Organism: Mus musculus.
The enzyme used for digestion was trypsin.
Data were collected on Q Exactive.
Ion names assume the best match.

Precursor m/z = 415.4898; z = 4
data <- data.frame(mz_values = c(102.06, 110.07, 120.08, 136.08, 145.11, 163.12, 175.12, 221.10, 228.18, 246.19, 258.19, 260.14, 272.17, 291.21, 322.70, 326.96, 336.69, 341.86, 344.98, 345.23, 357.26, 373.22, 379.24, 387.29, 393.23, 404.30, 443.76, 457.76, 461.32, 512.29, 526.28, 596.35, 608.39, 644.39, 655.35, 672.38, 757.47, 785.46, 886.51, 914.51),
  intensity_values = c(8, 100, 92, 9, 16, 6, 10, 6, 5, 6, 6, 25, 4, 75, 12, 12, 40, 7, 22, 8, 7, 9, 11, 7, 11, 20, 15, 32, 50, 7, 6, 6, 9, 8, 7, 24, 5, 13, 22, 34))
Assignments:
291.21: y1 +K[+144.1021]
404.30: y2 +I
461.32: y3 +G
608.39: y4 +F
258.19: b1 +[+144.1021]-I
272.17: b3 2+ +RE
672.38: b4 +E
336.69: b4 2+
785.46: b5 +I
393.23: b5 2+
914.51: b6 +E
457.76: b6 2+
526.28: b7 2+ +H
655.35: b4-NH3
644.39: a4
757.47: a5
886.51: a6
102.06: immonium E
110.07: immonium H
120.08: immonium F
145.11: intact tag
Top candidate: [+144.1021]-IREEIEHFGIK[+144.1021]
Assignment confidence: 99%
Other contenders: nothing close
Mods: an iTRAQ 4-plex tag on the N-terminus and an iTRAQ 4-plex tag on K11
Formula: C70[13C]6H123N19[15N]2O20
Calculated mass: 1657.9395 Da
Precursor mass error: -5.7 ppm
Cleavages seen: 9 of 10
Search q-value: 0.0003
Protein match: Septin-4 (Septin4, P28661)
Position in protein: 306-316
Species: Mus musculus
Precursor neutral mass: 1657.930 Da
Stretches of unproven order: R2-E3